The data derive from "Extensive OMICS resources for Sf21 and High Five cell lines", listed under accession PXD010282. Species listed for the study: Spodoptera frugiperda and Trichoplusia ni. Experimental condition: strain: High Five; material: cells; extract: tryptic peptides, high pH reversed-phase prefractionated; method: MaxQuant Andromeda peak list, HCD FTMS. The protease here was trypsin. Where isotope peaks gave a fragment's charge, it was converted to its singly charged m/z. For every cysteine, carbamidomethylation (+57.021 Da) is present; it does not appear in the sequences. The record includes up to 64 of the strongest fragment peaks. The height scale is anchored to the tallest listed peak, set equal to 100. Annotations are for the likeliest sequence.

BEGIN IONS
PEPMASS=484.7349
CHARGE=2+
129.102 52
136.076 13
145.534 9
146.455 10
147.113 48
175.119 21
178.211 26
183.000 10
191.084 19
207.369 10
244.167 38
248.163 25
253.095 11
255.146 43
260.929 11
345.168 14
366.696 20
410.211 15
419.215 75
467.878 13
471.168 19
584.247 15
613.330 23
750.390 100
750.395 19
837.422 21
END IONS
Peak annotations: {"129.10": "y1-18", "147.11": "y1", "191.08": "a2", "248.16": "y2", "253.10": "internal HD", "366.70": "y6-18(2+)", "410.21": "y7-18(2+)", "419.22": "y7(2+)", "471.17": "b4", "584.25": "b5", "613.33": "y5", "750.39": "y6", "837.42": "y7"}
Top hit: MSHDIHTK - 0.99
PTMs: none
Formula: C40H65N13O13S
Calculated mass: 967.4546 Da
Precursor error: +0.7 ppm
Share of listed intensity explained: 65%
Bonds covered: 7 of 7
Observed mass: 967.455 Da
Residues the ladder does not order: none